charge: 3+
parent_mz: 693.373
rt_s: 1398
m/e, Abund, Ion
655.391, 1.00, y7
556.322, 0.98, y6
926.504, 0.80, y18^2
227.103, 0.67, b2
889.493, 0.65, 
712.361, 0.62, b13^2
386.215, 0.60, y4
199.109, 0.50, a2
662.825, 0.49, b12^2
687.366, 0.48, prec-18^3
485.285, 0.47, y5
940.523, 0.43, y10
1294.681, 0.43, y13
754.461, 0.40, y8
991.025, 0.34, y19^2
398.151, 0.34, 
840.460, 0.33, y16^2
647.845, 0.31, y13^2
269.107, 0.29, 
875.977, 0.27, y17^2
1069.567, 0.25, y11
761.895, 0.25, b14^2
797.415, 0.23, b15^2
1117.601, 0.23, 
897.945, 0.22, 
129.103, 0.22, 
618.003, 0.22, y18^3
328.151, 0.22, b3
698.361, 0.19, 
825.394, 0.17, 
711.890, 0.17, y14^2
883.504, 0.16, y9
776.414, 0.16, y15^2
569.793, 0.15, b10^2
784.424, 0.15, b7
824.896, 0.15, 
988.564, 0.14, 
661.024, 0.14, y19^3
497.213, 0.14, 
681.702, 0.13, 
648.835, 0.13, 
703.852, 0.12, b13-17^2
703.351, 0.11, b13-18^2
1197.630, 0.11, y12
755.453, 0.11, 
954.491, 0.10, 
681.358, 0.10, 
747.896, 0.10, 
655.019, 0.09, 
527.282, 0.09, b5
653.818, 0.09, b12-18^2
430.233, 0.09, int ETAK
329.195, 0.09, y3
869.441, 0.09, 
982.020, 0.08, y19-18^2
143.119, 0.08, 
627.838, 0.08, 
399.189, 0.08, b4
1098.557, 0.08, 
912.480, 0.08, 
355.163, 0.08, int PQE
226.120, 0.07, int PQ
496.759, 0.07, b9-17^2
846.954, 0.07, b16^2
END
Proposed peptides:
- PETAKEKPQEGEVVAVGPGR - very strong, 99%
Chemical formula: C89H148N26O31
Matched intensity: 76%
Protein: Co-chaperonin GroES (groES, A0A1M6E6F8)
Position in protein: 28-47
Precursor neutral mass: 2077.097 Da
Termini: one end was not made by the enzyme
Residues whose order the peaks leave open: P18-R20

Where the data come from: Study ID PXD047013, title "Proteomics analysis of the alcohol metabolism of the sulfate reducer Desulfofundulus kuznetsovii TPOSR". The sample was sourced from Desulfofundulus sp. TPOSR. The sample: strain: TPOSR (DSM 110707); genome: GCF_011393055.1; material: cells; treatment: lactate (20 mM) as electron donor; time: mid-exponential phase. Protein cleavage by trypsin. Instrument: Orbitrap Exploris 480 (fragmentation by HCD).